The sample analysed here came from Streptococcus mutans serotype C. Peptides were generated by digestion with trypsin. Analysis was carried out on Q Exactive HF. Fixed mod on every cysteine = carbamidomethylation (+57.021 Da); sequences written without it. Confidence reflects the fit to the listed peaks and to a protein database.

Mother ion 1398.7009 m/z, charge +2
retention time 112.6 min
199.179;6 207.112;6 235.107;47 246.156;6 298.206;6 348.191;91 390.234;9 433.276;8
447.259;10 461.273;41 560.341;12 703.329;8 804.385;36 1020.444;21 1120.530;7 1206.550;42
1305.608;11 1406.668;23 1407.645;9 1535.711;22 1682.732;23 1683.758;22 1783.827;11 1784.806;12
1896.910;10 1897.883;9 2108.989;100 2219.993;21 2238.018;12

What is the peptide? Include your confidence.
AYLLVQPDLTFETVSVTDTQAEEAR, 99%

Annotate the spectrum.
207.112 a2, 235.107 b2, 246.156 y2, 348.191 b3, 390.234 YLL internal, 433.276 a4, 461.273 b4, 560.341 b5, 703.329 y6, 804.385 y7, 1020.444 y9, 1206.550 y11, 1305.608 y12, 1406.668 y13, 1535.711 y14, 1783.827 y16, 1896.910 y17, 2108.989 y19, 2219.993 y20-NH3

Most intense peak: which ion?
What appears at m/z 2108.989 is y19, namely the last 19 residues (PDLTFETVSVTDTQAEEAR), charge 1+.

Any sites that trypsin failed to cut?
No, none.

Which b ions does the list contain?
b2, b3, b4 and b5.